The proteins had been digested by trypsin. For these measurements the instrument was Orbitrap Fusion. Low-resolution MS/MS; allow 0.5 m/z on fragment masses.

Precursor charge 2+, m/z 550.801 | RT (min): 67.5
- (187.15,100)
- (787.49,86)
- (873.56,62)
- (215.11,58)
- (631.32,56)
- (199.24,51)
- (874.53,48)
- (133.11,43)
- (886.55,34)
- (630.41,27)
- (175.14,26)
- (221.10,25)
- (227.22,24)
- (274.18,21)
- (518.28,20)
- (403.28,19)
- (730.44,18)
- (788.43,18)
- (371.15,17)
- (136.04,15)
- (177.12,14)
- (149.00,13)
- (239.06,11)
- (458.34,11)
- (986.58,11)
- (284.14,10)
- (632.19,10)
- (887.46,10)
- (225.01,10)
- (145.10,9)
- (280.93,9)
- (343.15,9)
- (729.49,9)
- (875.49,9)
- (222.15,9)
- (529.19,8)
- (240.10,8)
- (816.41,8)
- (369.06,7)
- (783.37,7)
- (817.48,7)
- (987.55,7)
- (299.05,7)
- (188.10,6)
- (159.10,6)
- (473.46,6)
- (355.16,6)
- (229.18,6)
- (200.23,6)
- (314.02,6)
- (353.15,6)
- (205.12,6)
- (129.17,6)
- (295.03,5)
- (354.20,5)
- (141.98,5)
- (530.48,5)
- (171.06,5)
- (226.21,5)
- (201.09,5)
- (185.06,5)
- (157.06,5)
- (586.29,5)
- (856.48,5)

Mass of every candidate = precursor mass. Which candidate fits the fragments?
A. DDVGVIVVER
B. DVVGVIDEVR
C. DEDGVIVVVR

B, DVVGVIDEVR.

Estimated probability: 99%
Matched peaks:
175.14  y1
274.18  y2
403.28  y3
518.28  y4
631.32  y5
730.44  y6
787.49  y7
886.55  y8
215.11  b2
371.15  b4
157.06  y1-18
353.15  b4-18
187.15  a2
343.15  a4
632.19  y5 13C
788.43  y7 13C
887.46  y8 13C